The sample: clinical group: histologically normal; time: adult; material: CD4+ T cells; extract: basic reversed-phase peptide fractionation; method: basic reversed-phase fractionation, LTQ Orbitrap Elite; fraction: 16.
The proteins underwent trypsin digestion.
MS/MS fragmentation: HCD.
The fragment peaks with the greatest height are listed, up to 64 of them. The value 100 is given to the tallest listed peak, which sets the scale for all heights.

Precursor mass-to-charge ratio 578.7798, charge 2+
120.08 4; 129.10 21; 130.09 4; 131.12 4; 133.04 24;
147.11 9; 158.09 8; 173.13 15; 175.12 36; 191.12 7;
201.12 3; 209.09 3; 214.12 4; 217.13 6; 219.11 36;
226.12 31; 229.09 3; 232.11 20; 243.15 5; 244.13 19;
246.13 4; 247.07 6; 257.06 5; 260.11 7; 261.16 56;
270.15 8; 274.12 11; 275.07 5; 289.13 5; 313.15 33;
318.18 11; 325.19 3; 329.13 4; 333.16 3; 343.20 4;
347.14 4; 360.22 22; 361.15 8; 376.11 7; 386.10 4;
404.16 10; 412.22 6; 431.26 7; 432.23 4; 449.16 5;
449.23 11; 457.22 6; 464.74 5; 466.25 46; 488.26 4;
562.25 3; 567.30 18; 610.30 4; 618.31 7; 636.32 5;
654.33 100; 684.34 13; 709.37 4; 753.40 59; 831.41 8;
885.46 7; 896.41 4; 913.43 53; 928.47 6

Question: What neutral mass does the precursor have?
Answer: (m/z − 1.00728) × 2 = 1155.545 Da.

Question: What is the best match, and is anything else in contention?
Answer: [Carbamyl]-SLC[Carbamidomethyl]VSTPGHR
Confidence: high, 99%

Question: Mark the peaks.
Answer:
175.12	y1
466.25	y4
567.30	y5
654.33	y6
753.40	y7
913.43	y8
457.22	y8^2+
244.13	b2
404.16	b3
158.09	y1-17
449.23	y4-17
636.32	y6-18
896.41	y8-17
226.12	b2-18
232.11	C[Carbamidomethyl]V-28 internal
246.13	LC[Carbamidomethyl]-28 internal
260.11	C[Carbamidomethyl]V internal
274.12	LC[Carbamidomethyl] internal
329.13	C[Carbamidomethyl]VS-18 internal
347.14	C[Carbamidomethyl]VS internal
133.04	Imm-C(cam)

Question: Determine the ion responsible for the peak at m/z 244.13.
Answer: Ion: b2. m/z: 244.13. Corresponds to the first 2 residues (SL), charge 1+.

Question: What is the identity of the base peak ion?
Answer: m/z 654.33, ion y6, the last 6 residues (STPGHR), charge 1+.

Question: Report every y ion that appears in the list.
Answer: y1, y4, y5, y6, y7 and y8.